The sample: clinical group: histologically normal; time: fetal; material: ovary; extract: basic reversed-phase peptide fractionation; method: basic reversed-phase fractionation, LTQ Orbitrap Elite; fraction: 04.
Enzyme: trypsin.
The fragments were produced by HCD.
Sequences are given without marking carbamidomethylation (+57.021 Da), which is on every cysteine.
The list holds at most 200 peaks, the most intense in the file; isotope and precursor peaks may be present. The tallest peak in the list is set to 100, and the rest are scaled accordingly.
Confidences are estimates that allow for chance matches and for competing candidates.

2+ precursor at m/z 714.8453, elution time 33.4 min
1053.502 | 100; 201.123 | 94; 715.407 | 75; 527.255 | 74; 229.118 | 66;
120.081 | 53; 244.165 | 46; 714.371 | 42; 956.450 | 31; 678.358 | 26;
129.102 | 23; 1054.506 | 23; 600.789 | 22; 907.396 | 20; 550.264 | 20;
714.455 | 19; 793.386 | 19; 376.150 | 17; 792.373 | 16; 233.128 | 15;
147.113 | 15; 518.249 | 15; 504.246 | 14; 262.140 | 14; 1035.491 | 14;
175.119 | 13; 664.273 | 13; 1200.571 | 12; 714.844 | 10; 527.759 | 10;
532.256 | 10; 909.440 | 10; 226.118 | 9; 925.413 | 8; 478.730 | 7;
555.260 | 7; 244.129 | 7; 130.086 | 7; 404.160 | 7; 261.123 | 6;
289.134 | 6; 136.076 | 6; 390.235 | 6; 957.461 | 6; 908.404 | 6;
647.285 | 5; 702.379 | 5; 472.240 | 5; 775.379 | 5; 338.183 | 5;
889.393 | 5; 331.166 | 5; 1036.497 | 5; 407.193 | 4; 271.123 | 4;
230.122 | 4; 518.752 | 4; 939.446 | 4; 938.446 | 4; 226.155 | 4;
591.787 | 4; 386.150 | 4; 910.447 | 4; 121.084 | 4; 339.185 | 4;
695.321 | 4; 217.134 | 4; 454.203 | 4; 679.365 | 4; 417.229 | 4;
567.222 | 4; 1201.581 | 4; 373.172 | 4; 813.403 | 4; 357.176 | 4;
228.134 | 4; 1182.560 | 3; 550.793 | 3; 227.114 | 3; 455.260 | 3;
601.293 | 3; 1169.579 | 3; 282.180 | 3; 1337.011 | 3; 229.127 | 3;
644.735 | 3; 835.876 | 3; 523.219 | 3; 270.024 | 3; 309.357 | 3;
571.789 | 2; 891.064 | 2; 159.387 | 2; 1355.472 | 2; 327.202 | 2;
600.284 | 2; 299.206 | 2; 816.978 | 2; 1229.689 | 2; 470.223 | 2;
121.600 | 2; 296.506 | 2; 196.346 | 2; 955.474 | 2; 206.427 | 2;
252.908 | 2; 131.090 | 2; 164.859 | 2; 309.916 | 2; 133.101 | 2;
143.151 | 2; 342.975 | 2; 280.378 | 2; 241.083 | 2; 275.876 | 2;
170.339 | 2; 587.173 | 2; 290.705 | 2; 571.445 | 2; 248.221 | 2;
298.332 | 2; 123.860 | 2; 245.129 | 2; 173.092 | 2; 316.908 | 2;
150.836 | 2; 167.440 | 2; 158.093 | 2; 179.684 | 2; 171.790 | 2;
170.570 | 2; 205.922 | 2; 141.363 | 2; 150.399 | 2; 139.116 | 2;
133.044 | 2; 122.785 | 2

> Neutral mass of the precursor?
With 1.00728 as the proton mass, (m/z − 1.00728) × 2 = 1427.676 Da.

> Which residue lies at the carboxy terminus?
Lysine (K).

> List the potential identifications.
DLFPYDKCKDK (confidence 0.99)

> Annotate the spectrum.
{"120.08": "immonium F", "121.08": "immonium F 13C", "129.10": "y1-H2O", "130.09": "y1-NH3", "133.04": "immonium C(cam)", "136.08": "immonium Y", "147.11": "y1", "201.12": "a2", "217.13": "int. FP-CO", "229.12": "b2", "230.12": "b2 13C", "233.13": "int. PY-CO", "244.13": "y2-H2O", "245.13": "int. FP", "261.12": "int. PY", "262.14": "y2", "289.13": "int. KC", "376.15": "int. PYD", "390.24": "y3", "404.16": "int. DKC", "407.19": "int. YDK", "417.23": "int. KCK", "478.73": "y7++", "504.25": "int. PYDK", "518.25": "y8-H2O++", "518.75": "y8-H2O++ 13C", "523.22": "int. FPYD", "527.26": "y8++", "527.76": "y8++ 13C", "532.26": "y4-H2O", "550.26": "y4", "567.22": "int. YDKC", "591.79": "y9-H2O++", "600.79": "y9++", "601.29": "y9++ 13C", "664.27": "int. PYDKC", "678.36": "y5", "679.37": "y5 13C", "714.84": "p++", "775.38": "y6-H2O", "792.37": "int. PYDKCK", "793.39": "y6", "938.45": "y7-H2O", "939.45": "y7-H2O 13C", "956.45": "y7", "957.46": "y7 13C", "1035.49": "y8-H2O", "1036.50": "y8-H2O 13C", "1053.50": "y8", "1054.51": "y8 13C", "1182.56": "y9-H2O", "1200.57": "y9", "1201.58": "y9 13C"}

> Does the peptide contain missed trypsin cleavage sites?
2 missed: after K7 and K9.

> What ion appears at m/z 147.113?
The annotation at m/z 147.113 is y1, which stands for the last residue (K), charge 1+.